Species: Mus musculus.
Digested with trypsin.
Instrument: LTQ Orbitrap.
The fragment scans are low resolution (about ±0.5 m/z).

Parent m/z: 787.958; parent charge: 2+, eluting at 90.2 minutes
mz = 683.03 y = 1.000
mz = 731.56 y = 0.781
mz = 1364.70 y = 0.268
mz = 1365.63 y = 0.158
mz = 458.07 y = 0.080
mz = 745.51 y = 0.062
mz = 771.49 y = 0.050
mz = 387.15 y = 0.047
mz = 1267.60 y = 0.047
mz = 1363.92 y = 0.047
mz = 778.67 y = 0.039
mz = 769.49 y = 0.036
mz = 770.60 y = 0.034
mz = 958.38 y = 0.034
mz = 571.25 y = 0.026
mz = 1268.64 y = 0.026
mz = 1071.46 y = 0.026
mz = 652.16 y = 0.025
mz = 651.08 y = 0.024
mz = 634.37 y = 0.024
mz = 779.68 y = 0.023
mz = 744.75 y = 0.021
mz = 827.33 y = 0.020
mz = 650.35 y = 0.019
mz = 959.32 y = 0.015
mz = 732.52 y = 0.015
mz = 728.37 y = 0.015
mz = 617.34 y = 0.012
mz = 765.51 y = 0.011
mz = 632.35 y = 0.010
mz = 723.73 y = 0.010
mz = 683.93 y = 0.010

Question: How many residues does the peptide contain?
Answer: Residue count: 14.

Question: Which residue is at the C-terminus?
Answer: It is lysine (K).

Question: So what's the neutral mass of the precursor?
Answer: (m/z − 1.00728) × 2 = 1573.901 Da.

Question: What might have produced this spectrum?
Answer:
1. IPPPVIMVQNVSFK(+6.02) | 0.99

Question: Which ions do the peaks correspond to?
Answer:
  728.37 y_6+
  1267.60 y_11+
  634.37 y_11++
  1364.70 y_12+
  683.03 y_12++
  731.56 y_13++
  617.34 b_6+
  1268.64 y_11+ isotope
  1365.63 y_12+ isotope

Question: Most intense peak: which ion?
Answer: m/z 683.03: y_12++, the last 12 residues (PPVIMVQNVSFK), charge 2+.

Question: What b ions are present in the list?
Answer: b6.

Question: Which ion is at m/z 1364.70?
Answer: The m/z 1364.70 peak is y_12+, meaning the last 12 residues (PPVIMVQNVSFK), charge 1+.

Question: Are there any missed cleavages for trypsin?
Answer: No missed cleavages.